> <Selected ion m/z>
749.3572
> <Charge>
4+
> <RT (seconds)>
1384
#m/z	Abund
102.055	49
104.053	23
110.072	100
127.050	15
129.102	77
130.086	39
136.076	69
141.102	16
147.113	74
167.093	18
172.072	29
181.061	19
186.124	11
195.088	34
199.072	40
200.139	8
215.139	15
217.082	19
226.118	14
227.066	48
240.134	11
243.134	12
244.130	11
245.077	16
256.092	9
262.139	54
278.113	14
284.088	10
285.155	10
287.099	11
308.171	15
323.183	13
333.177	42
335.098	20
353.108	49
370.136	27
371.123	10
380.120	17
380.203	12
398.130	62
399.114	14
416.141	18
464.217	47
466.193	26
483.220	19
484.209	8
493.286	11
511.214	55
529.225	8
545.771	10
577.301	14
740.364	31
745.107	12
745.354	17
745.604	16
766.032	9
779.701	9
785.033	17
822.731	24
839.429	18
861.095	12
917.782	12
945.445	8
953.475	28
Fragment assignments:
m/z 147.113: y1+ +K
m/z 262.139: y2+ +D
m/z 333.177: y3+ +A
m/z 167.093: y3++
m/z 464.217: y4+ +M
m/z 577.301: y5+ +I
m/z 740.364: y6+ +Y
m/z 839.429: y7+ +V
m/z 953.475: y8+ +N
m/z 545.771: y9++ +H
m/z 766.032: y18+++
m/z 785.033: y19+++ +G
m/z 822.731: y20+++ +L
m/z 245.077: b2+ +ED
m/z 416.141: b4+ +GN
m/z 529.225: b5+ +I
m/z 129.102: y1-H2O+
m/z 130.086: y1-NH3+
m/z 244.130: y2-H2O+
m/z 227.066: b2-H2O+
m/z 284.088: b3-H2O+
m/z 398.130: b4-H2O+
m/z 399.114: b4-NH3+
m/z 511.214: b5-H2O+
m/z 102.055: a1+
m/z 217.082: a2+
m/z 172.072: internal GN
m/z 195.088: internal GH
m/z 215.139: internal LE-CO
m/z 243.134: internal LE
m/z 278.113: internal YN
m/z 285.155: internal GNI
m/z 287.099: internal DGN
m/z 308.171: internal LGH
m/z 323.183: internal HK(cam)
m/z 380.203: internal GHK(cam)
m/z 493.286: internal LGHK(cam)
m/z 104.053: M immonium
m/z 110.072: H immonium
m/z 136.076: Y immonium
Suggested sequence: EDGNILGHK(cam)LEYNYNSHNVYIMADK
Confidence: very low, 35%
Other contenders: EDGNILGH(cam)KLEYNYNSHNVYIMADK (very low, 25%); EDGNILGHKLEYNYNSH(cam)NVYIMADK (very low, 5%)
These differ only in where the modification sits.

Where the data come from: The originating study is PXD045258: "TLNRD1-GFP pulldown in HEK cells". The sample is from Homo sapiens. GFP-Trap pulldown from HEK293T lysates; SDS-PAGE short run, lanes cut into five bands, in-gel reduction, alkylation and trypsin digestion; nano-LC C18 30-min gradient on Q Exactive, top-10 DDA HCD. Recorded for this sample: strain: HEK293T; material: cell lysate; genotype: transient expression of GFP; treatment: GFP bait (control); medium: DMEM with 10% fetal bovine serum; extract: GFP-Trap pulldown. The proteins had been digested by trypsin. Mass spectrometer Orbitrap Fusion Lumos, fragmentation HCD.